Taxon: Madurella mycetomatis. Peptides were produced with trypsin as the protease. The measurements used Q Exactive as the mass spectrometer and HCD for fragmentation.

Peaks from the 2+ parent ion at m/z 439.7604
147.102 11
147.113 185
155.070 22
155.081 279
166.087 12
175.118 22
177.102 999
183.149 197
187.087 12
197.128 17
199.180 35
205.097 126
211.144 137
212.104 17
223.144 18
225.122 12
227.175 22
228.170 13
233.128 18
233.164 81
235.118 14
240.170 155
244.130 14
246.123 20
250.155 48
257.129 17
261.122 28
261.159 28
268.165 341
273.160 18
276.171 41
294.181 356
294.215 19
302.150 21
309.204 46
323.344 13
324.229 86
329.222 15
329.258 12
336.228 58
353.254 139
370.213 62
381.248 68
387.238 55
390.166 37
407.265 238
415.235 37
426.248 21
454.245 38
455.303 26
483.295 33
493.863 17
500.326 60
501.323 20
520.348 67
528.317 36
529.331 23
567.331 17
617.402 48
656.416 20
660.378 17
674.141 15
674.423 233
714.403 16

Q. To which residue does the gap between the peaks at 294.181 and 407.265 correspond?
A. The spacing comes out at 113.084. That corresponds to leucine or isoleucine (L/I), residue mass 113.084.

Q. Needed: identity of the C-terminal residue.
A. Lysine (K).

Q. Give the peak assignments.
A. 147.113 (y1 +K); 294.181 (y2 +F); 407.265 (y3 +L); 520.348 (y4 +I); 617.402 (y5 +P); 309.204 (y5^2); 674.423 (y6 +G); 205.097 (b2 +GF); 276.171 (y2-18); 187.087 (b2-18); 454.245 (b5-18); 567.331 (b6-18); 714.403 (b7-18); 177.102 (a2); 155.081 (internal-GP); 183.149 (internal-PI-28); 199.180 (internal-IL-28); 211.144 (internal-PI); 227.175 (internal-IL); 233.164 (internal-LF-28); 261.159 (internal-LF); 268.165 (internal-GPI); 302.150 (internal-FGP); 324.229 (internal-PIL); 381.248 (internal-GPIL); 415.235 (internal-FGPI)

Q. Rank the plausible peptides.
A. GFGPILFK
Assignment confidence: very strong